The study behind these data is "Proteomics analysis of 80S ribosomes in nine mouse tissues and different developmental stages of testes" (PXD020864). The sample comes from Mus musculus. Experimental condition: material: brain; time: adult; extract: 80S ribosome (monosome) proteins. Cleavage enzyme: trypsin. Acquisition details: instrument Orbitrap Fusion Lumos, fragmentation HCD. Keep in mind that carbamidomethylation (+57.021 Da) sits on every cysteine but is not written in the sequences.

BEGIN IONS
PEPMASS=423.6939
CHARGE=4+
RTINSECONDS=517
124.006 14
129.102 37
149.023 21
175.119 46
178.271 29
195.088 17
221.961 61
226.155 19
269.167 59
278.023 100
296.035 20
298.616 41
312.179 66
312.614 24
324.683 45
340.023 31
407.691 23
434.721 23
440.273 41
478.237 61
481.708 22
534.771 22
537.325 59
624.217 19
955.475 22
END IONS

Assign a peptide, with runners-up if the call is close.
M(ox)HDSHLSSDEPKHR
Assignment confidence: 0.99
Lower-ranked matches: none found

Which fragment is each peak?
* 175.12 = y1
* 226.16 = PK internal
* 269.17 = y4^2
* 312.18 = y2
* 312.61 = b5^2
* 324.68 = y5-H2O^2
* 434.72 = y7^2
* 440.27 = y3
* 478.24 = y8^2
* 534.77 = y9^2
* 537.33 = y4
* 624.22 = b5
* 955.48 = y8

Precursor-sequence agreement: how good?
Calculated m/z 423.6943 implies an error of -1.0 ppm.

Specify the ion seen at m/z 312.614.
For m/z 312.614, the assignment is b5^2: the first 5 residues (MHDSH), charge 2+.

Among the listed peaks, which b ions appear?
b5.